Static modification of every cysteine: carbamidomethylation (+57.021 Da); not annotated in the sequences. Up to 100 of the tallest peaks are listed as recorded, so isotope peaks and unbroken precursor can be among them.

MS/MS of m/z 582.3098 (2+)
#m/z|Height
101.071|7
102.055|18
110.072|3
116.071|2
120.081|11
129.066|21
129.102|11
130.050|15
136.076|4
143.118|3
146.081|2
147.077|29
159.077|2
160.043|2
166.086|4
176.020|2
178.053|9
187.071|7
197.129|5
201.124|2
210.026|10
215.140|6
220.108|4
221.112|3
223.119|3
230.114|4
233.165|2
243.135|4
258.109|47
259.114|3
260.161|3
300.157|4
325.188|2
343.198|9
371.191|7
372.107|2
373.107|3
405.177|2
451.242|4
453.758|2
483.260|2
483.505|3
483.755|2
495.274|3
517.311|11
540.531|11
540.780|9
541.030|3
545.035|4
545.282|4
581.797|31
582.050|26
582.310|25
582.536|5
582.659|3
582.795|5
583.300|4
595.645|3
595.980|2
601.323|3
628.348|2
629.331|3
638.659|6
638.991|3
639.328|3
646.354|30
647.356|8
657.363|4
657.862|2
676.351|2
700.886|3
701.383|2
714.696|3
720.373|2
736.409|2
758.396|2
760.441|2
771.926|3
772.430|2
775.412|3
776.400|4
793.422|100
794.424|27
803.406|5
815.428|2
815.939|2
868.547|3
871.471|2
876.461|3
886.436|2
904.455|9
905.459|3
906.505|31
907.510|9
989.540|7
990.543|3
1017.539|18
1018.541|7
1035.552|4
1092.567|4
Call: AGEIFERTLQ, near certain, 99%
Calculated monoisotopic mass: 1162.5982 Da; Mass error: +5.8 ppm; Intensity explained: 67%; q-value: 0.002; From protein: Peroxidasin homolog (PXDN, Q92626); Species: Homo sapiens; Precursor neutral mass: 1162.605 Da
Fragment matches:
101.071	a2
102.055	imm. E
120.081	imm. F
129.066	b2
130.050	y1-NH3
147.077	y1
159.077	int GE-CO
187.071	int GE
197.129	int TL-H2O
215.140	int TL
230.114	a3
243.135	y2-NH3
258.109	b3
259.114	b3 13C
260.161	y2
300.157	int GEI
343.198	y3-H2O
371.191	b4
453.758	y7^2
517.311	y4
582.310	prec^2
628.348	y5-H2O
629.331	y5-NH3
646.354	y5
647.356	y5 13C
775.412	y6-H2O
776.400	y6-NH3
793.422	y6
794.424	y6 13C
803.406	b7
876.461	a8
886.436	b8-H2O
904.455	b8
905.459	b8 13C
906.505	y7
907.510	y7 13C
989.540	a9
990.543	a9 13C
1017.539	b9
1018.541	b9 13C
1035.552	y8
1092.567	y9

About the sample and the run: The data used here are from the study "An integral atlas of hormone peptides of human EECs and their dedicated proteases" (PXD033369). The origin of the sample is Homo sapiens. There was no protease digestion in this experiment. The instrument used was Orbitrap Exploris 480.